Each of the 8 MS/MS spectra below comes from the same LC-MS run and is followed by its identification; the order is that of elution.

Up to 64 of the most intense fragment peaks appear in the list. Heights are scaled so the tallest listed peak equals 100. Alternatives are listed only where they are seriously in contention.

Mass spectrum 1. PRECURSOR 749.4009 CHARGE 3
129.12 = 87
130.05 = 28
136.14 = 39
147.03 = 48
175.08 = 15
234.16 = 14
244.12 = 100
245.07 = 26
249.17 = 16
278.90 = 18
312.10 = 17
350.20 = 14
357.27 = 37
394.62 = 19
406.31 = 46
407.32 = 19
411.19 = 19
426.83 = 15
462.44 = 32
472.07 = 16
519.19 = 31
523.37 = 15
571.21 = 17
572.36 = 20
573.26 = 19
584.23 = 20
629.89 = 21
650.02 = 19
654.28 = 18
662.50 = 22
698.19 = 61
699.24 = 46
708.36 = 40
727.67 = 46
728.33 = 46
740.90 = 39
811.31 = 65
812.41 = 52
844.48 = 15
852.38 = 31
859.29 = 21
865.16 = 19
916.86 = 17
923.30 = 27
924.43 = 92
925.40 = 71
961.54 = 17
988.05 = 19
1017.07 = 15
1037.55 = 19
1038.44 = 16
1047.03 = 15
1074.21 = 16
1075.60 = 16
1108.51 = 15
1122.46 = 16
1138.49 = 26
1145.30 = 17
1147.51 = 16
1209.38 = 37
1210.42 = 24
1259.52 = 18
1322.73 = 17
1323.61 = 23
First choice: RIENANILIANTGM(ox)DTDKIK (confidence 0.90)
Backbone bonds with an ion: 7 of 19
Neutral mass: 2245.181 Da
Assigned peaks: 924.43 (b8 or y17 2+); 129.12 (a1 or y1-H2O); 811.31 (b7); 698.19 (b6); 147.03 (y1); 406.31 (b7 2+); 1209.38 (y11); 519.19 (b9 2+); 923.30 (y8); 1138.49 (y10); 1210.42 (y11 isotope); 1323.61 (b12); 662.50 (b12 2+); 584.23 (b5); 1037.55 (b9); 1108.51 (b10)

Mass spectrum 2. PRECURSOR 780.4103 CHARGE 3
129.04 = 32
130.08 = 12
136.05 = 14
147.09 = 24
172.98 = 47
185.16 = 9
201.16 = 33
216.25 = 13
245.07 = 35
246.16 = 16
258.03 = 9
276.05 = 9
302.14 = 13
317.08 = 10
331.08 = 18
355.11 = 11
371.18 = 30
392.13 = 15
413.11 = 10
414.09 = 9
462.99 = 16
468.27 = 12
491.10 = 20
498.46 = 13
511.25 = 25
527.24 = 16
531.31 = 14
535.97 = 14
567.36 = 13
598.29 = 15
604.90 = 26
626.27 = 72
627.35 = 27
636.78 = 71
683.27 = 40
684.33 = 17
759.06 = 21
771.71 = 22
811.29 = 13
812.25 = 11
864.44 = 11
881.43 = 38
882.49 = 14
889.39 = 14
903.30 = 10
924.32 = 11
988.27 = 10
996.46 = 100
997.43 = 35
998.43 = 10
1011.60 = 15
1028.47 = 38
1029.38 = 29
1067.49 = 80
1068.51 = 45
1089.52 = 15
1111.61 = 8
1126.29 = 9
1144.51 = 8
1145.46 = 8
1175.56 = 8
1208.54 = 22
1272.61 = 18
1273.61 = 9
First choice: RVVISAPSADAPM(ox)FVVGVNHEK (confidence 0.98)
Backbone bonds with an ion: 12 of 21
Neutral mass: 2338.209 Da
Assigned peaks: 996.46 (b10); 1067.49 (b11); 626.27 (y5); 636.78 (y11 2+); 1068.51 (b11 isotope); 683.27 (y6); 881.43 (y8 or b9); 1028.47 (y9); 997.43 (b10 isotope); 129.04 (a1 or y1-H2O); 1029.38 (y9 isotope); 627.35 (y5 isotope); 147.09 (y1); 1272.61 (y11); 684.33 (y6 isotope); 527.24 (y4); 598.29 (a6); 468.27 (b4); 355.11 (b3); 864.44 (b9-NH3 or y8-NH3); 413.11 (y3); 1273.61 (y11 isotope); 258.03 (y2-H2O); 276.05 (y2); 1175.56 (y10)

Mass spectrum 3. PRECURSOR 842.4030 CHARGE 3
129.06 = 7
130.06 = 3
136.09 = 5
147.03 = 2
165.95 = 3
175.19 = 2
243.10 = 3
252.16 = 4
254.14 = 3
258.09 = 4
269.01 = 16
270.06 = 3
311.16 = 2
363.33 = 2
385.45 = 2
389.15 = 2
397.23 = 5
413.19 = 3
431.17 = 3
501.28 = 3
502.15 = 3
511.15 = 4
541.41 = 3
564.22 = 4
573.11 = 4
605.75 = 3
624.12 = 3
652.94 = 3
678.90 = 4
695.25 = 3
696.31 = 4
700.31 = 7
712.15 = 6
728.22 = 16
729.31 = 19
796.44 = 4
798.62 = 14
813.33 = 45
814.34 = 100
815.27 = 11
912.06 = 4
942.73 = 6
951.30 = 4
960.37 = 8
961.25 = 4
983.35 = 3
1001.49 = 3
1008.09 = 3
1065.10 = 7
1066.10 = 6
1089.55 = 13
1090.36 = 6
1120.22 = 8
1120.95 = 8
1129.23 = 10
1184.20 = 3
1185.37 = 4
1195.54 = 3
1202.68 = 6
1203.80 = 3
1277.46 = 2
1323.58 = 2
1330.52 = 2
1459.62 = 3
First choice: MHQNIAELEEQLEEEEAARQK (confidence 0.99)
Backbone bonds with an ion: 13 of 20
Neutral mass: 2524.187 Da
Assigned peaks: 814.34 (y7-NH3); 813.33 (y7-H2O); 269.01 (b2); 798.62 (y20 3+); 1089.55 (y9); 815.27 (y7-NH3 isotope); 1129.23 (y19 2+); 960.37 (y8); 1065.10 (y18 2+); 1090.36 (y9 isotope); 1202.68 (y10); 397.23 (b3); 511.15 (b4); 961.25 (y8 isotope); 258.09 (y2-NH3); 1195.54 (b10); 1203.80 (y10 isotope); 695.25 (b6); 431.17 (y3); 624.12 (b5); 1008.09 (y17 2+); 1459.62 (y12); 147.03 (y1); 1323.58 (b11); 1330.52 (y11)

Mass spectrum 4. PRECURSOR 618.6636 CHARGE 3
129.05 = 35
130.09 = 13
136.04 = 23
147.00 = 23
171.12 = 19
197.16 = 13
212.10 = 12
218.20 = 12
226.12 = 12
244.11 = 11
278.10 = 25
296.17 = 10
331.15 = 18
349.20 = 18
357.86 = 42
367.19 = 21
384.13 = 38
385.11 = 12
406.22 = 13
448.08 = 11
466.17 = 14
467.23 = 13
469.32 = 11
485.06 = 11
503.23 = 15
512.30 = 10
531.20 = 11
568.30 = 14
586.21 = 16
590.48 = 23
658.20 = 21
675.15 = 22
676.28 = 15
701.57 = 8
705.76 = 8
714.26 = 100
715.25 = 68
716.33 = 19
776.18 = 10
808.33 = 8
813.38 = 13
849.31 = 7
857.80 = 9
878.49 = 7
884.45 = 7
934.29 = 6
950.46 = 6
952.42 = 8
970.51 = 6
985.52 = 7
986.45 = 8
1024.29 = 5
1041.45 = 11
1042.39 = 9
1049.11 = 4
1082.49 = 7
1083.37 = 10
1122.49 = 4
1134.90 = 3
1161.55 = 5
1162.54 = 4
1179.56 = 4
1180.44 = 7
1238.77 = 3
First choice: VGINYQPPTAVPNGDLAK (confidence 0.99)
Backbone bonds with an ion: 12 of 17
Neutral mass: 1852.969 Da
Assigned peaks: 714.26 (y7); 357.86 (y7 2+); 384.13 (b4); 129.05 (a2 or y1-H2O); 590.48 (y12 2+); 147.00 (y1); 136.04 (immonium Y); 675.15 (b6); 658.20 (b6-NH3); 367.19 (b4-NH3); 331.15 (y3); 503.23 (y5); 813.38 (y8); 218.20 (y2); 385.11 (b4 isotope); 1041.45 (b10); 512.30 (b10-H2O 2+); 1042.39 (b10 isotope); 952.42 (b9-H2O); 985.52 (y10); 884.45 (y9); 1082.49 (y11); 849.31 (y16 2+); 970.51 (b9); 1161.55 (y12-H2O); 1122.49 (b11-H2O); 1179.56 (y12)

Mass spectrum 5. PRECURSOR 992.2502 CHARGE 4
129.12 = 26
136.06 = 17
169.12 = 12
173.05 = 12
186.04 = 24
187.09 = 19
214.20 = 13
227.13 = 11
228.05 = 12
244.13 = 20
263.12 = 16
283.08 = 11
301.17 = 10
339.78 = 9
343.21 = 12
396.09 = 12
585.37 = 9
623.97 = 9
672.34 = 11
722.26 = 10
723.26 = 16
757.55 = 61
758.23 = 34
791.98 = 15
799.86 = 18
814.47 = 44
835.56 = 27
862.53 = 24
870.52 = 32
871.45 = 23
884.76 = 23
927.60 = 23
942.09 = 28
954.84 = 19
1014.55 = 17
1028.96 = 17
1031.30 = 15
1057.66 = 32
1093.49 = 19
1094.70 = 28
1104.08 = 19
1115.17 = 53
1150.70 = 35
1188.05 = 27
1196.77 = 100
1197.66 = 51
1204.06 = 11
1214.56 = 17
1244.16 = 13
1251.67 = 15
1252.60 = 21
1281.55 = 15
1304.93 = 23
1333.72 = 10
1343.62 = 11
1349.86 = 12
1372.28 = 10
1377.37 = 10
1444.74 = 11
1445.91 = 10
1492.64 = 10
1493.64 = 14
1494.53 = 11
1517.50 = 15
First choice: NVSIGIVGKDTEFTIYDDDDVAPFLEGLEERPQRK (confidence 0.90)
Backbone bonds with an ion: 8 of 34
Neutral mass: 3964.972 Da
Assigned peaks: 1196.77 (y20 2+); 1115.17 (y19 2+); 1057.66 (y18 2+); 1094.70 (y9-H2O); 835.56 (y14 2+); 129.12 (y1-H2O); 186.04 (a2); 136.06 (immonium Y); 214.20 (b2); 1444.74 (b14-NH3); 1343.62 (b13-NH3); 283.08 (b3-H2O); 1445.91 (b14-NH3 isotope); 1377.37 (y23 2+); 1492.64 (y25 2+); 301.17 (b3)

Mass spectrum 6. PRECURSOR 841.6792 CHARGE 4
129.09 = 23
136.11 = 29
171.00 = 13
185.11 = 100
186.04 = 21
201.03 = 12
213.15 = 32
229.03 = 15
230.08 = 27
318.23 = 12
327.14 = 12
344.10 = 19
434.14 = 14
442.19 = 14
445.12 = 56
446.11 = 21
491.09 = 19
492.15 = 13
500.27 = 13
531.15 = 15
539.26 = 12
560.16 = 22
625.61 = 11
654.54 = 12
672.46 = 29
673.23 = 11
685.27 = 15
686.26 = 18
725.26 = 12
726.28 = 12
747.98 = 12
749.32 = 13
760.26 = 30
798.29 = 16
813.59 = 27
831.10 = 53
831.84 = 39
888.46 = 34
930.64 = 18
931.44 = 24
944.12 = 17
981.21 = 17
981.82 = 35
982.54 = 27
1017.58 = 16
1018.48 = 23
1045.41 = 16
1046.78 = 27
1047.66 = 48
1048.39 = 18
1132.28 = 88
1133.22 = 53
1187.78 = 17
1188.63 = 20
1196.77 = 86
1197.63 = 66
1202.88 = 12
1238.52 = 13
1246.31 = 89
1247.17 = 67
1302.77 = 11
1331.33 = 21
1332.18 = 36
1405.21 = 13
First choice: VINDNFGIVEGLMTTVHAYTATQKTVDGPSGK (confidence 0.98)
Backbone bonds with an ion: 14 of 31
Neutral mass: 3362.688 Da
Assigned peaks: 185.11 (a2); 1246.31 (y24 2+); 1132.28 (y22 2+); 1196.77 (y23 2+); 445.12 (y5); 831.10 (y16 2+ or y24 3+); 981.82 (y19 2+); 888.46 (y9); 213.15 (b2); 760.26 (y8 or b7); 136.11 (immonium Y); 931.44 (y18 2+); 129.09 (y1-H2O); 560.16 (y6); 1331.33 (y26 2+); 446.11 (y5 isotope); 1188.63 (y12); 686.26 (b6-NH3); 798.29 (y23 3+); 685.27 (b6-H2O); 442.19 (b4); 1405.21 (y27 2+); 1238.52 (b23 2+); 327.14 (b3); 539.26 (b5-NH3); 1302.77 (y25 2+ or b24 2+)

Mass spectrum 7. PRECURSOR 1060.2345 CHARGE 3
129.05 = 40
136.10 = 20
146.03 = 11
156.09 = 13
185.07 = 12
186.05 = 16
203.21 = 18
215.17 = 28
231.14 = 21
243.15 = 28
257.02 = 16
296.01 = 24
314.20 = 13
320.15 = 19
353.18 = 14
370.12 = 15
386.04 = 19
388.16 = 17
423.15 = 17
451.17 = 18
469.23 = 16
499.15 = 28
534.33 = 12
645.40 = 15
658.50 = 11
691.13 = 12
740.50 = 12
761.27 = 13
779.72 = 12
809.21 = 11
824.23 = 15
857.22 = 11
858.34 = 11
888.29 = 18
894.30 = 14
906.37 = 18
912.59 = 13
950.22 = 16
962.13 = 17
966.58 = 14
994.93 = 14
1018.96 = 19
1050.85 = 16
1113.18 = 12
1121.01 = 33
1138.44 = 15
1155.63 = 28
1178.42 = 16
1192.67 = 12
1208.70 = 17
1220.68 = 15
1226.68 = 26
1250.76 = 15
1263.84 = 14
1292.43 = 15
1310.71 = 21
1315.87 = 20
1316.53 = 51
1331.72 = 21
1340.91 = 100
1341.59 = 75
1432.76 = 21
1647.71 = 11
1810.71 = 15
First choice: ELAGQPDIDGFLVGGASLKPEFIEIINAKH (confidence 0.90)
Backbone bonds with an ion: 11 of 29
Neutral mass: 3177.682 Da
Assigned peaks: 1340.91 (y25 2+); 1121.01 (y21 2+); 215.17 (a2); 243.15 (b2); 499.15 (b5); 296.01 (b3-H2O); 1331.72 (y25-H2O 2+); 1310.71 (y11); 1018.96 (y19 2+); 451.17 (y4-H2O); 962.13 (y18 2+); 1178.42 (y22 2+ or b23 2+); 469.23 (y4); 824.23 (b8 or y7); 1292.43 (y24 2+); 353.18 (b4-H2O); 894.30 (y25 3+); 912.59 (y17 2+); 156.09 (y1); 314.20 (b3)

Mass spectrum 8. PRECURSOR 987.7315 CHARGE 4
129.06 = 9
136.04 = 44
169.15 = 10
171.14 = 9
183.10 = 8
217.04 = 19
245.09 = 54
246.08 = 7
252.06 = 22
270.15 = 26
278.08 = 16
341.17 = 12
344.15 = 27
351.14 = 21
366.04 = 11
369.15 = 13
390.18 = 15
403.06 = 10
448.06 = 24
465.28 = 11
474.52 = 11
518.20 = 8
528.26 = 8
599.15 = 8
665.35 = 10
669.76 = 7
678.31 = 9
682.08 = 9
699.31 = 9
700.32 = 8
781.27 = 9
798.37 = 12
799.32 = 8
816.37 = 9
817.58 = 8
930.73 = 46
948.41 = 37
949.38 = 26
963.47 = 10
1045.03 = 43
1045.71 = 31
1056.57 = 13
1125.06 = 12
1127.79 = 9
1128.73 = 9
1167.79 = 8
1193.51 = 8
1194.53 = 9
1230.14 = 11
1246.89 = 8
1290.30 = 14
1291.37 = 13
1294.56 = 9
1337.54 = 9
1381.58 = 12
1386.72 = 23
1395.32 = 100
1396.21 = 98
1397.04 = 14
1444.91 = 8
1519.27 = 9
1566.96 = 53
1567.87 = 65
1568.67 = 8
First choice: IGYNPATVPFVPISGWHGDNMLEASTNMPWFKGWK (confidence 0.99)
Backbone bonds with an ion: 17 of 34
Neutral mass: 3946.897 Da
Assigned peaks: 1395.32 (y24 2+); 1566.96 (y27 2+); 930.73 (y24 3+); 136.04 (immonium Y); 1045.03 (y27 3+); 948.41 (y7); 949.38 (y7 isotope); 448.06 (b4); 390.18 (y3); 1290.30 (y22 2+); 1056.57 (y18 2+); 1125.06 (y19 2+); 798.37 (b8-H2O); 1381.58 (y11); 963.47 (y25 3+); 665.35 (y5); 1337.54 (y23-H2O 2+); 816.37 (b8); 129.06 (y1-H2O); 699.31 (b7-H2O); 1127.79 (b21 2+); 171.14 (b2); 1294.56 (y10); 518.20 (y4); 1444.91 (y25 2+); 1167.79 (y31 3+); 599.15 (b6-NH3); 1246.89 (y21 2+); 528.26 (b5-NH3); 1193.51 (y9)

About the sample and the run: The material is from Xenopus laevis. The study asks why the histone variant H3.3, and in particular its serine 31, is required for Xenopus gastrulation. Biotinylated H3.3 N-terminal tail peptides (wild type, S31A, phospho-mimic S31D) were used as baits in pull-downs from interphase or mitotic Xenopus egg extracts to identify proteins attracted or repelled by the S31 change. Conditions of this sample: material: egg extract; extract: biotinylated H3.3 N-terminal tail peptide pull-down, streptavidin beads. Proteins were proteolysed with trypsin. Spectra from Orbitrap Fusion, fragmentation method HCD. Expect fragment mass errors of up to 0.5 m/z.